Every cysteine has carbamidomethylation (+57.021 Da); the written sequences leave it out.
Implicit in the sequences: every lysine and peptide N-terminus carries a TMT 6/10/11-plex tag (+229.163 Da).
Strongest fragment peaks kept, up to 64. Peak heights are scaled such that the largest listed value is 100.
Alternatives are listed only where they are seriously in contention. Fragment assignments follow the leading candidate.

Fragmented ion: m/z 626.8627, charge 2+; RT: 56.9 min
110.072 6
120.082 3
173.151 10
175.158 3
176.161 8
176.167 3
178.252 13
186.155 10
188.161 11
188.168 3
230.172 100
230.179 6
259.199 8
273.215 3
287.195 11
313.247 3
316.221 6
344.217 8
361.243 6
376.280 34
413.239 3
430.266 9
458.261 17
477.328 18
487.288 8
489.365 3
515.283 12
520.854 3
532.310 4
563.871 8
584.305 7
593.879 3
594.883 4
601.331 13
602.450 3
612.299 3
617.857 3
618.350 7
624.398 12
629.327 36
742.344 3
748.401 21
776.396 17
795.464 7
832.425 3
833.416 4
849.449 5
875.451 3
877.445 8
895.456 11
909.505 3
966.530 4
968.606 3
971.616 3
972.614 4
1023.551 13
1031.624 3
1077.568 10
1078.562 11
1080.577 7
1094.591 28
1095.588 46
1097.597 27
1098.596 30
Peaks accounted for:
y1+ +K	376.280
y2+ +T	477.328
y3+ +F	624.398
y5+ +GN	795.464
y6+ +N	909.505
y7+ +G	966.530
b1+ +G	287.195
b2+ +G	344.217
b3+ +N	458.261
b4+ +G	515.283
b5+ +N	629.327
b6+ +F	776.396
b7+ +T	877.445
b5-NH3+	612.299
a1+	259.199
a2+	316.221
a3+	430.266
a4+	487.288
a5+	601.331
a6+	748.401
a7+	849.449
p-H2O++	617.857
p-NH3++	618.350
immonium F	120.082
intact tag	230.172
Peptide: GGNGNFTK
Match probability: 0.99
Molecular formula: C49[13C]8H91N13[15N]2O16
Precursor mass error: +10.5 ppm
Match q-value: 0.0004
Measured neutral mass: 1251.711 Da

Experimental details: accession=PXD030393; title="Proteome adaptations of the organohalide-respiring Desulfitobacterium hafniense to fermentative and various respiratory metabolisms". The material is from Desulfitobacterium hafniense DCB-2. The sample: strain: DCB-2; material: cells; extract: OFF-Gel peptide fraction; fraction: 12. Proteolysis: trypsin. How were the spectra acquired? On Orbitrap Fusion Lumos, using HCD.